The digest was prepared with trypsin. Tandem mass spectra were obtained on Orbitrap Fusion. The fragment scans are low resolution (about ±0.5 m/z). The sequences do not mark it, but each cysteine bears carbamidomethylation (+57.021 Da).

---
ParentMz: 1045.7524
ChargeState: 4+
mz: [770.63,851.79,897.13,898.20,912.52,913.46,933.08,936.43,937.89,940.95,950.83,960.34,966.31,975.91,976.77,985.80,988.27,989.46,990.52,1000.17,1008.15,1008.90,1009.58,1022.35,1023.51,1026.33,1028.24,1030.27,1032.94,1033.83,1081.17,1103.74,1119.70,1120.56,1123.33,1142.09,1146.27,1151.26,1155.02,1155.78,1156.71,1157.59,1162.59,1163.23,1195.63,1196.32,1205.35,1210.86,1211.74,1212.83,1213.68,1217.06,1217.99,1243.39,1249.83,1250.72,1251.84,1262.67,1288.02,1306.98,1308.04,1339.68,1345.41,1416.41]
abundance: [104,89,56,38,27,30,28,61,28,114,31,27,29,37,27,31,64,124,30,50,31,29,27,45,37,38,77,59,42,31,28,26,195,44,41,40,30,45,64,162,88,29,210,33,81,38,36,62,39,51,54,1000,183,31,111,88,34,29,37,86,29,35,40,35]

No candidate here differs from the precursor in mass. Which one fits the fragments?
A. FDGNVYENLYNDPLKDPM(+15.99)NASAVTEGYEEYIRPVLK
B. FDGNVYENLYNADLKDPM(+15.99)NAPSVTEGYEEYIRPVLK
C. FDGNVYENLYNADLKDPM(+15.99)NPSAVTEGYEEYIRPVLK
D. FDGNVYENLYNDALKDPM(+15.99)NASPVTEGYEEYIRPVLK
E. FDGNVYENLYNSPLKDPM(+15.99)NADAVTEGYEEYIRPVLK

D fits best. Matched b and y ions by option: 15 for A, 22 for B, 20 for C, 24 for D and 20 for E.

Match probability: 98%
Fragment annotation:
- y20+++, 770.63
- y22+++, 851.79
- y16++, 940.95
- y26+++, 989.46
- y30+++, 1162.59
- y31+++, 1217.06
- y32+++, 1249.83
- y34+++, 1306.98